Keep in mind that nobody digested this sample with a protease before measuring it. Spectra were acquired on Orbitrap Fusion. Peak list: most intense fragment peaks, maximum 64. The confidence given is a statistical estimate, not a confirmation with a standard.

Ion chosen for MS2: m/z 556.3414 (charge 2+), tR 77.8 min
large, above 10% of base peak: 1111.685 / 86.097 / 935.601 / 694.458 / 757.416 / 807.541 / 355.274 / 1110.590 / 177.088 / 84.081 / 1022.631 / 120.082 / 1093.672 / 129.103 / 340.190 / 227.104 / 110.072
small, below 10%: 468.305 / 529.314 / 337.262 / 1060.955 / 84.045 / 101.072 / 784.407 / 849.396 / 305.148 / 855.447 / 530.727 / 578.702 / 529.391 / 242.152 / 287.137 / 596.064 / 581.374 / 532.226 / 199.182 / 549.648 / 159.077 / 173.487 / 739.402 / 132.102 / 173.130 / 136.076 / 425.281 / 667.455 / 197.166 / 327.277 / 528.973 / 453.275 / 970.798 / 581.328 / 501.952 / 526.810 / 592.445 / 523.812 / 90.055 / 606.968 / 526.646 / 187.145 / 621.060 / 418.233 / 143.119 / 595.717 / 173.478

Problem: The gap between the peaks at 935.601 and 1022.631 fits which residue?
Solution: The gap comes to 87.030. The residue that fits is serine (S), residue mass 87.032.

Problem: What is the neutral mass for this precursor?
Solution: 1110.668 Da; that is (m/z − 1.00728) times 2.

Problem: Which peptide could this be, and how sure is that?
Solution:
* KLLPEILQSA (prob. 0.99)

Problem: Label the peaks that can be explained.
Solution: 84.045 = imm. E-H2O, 84.081 = imm. K-NH3, 86.097 = imm. L/I, 90.055 = y1, 101.072 = imm. Q, 159.077 = y2-H2O, 177.088 = y2, 227.104 = int PE, 242.152 = int LQ, 287.137 = y3-H2O, 305.148 = y3, 327.277 = a3, 337.262 = b3-H2O, 340.190 = int LPE, 355.274 = b3, 418.233 = y4, 453.275 = int LLPE, 468.305 = b8++, 581.374 = b5, 694.458 = b6, 739.402 = y7-H2O, 757.416 = y7, 807.541 = b7, 935.601 = b8, 1022.631 = b9, 1111.685 = precursor